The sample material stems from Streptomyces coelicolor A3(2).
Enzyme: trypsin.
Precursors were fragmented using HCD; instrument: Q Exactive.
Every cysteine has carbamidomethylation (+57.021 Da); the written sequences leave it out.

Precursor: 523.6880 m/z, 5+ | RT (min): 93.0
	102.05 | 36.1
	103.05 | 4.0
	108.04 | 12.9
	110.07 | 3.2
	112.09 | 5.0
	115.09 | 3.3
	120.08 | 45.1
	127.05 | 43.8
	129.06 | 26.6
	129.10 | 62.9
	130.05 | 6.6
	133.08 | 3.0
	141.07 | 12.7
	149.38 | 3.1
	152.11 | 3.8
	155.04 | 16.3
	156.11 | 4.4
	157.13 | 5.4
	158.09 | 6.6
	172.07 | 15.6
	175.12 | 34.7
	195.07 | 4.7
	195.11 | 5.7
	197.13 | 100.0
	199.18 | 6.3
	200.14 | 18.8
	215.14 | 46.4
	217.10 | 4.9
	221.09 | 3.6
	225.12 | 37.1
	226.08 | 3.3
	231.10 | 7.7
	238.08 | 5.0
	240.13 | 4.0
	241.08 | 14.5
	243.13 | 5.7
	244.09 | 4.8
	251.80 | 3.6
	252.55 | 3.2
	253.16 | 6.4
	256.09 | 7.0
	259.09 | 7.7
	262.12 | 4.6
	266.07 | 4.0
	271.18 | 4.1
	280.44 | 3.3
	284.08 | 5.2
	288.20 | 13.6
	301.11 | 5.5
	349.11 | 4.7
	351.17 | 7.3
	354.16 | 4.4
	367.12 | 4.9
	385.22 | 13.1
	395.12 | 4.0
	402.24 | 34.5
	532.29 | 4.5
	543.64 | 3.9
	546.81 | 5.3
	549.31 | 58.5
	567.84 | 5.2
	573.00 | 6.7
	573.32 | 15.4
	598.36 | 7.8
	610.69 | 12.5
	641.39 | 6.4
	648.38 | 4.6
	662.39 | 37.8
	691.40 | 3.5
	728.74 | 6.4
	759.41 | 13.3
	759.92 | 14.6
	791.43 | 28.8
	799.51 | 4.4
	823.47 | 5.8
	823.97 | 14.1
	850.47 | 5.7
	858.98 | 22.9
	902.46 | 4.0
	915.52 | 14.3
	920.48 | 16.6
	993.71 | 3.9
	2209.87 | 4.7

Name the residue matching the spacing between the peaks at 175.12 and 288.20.
The gap equals 113.08 and corresponds to leucine or isoleucine (L/I), which has a residue mass of 113.08.

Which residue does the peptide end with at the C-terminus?
Arginine, R.

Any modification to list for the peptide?
No.

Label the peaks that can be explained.
y(1) +R (175.12); y(2) +L (288.20); y(3) +N (402.24); y(4) +F (549.31); y(5) +L (662.39); y(6) +E (791.43); y(7) +E (920.48); y(12)++ (759.41); y(13)++ +K (823.47); y(14)++ +A (858.98); y(14)+++ (573.00); y(15)++ +L (915.52); y(15)+++ (610.69); y(16)+++ +L (648.38); y(17)+++ +E (691.40); b(2) +EL (243.13); y(1)-NH3 (158.09); y(2)-NH3 (271.18); y(3)-NH3 (385.22); y(4)-NH3 (532.29); y(7)-H2O (902.46); y(14)-NH3++ (850.47); b(2)-H2O (225.12); a(1) (102.05); a(2) (215.14); int(GN) (172.07); int(AK) (200.14); int(NE-H2O) (226.08); int(EE-CO) (231.10); int(EE-H2O) (241.08); int(NE) (244.09); int(EE) (259.09); int(FN) (262.12); int(GNE) (301.11); immonium R-NH3 (112.09); immonium F (120.08); y(12)++ isotope (759.92)

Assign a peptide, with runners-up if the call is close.
ELGNEELLAKLREAKEELFNLR, 99%

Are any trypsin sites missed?
Yes: after K10, R12 and K15 (3 in all).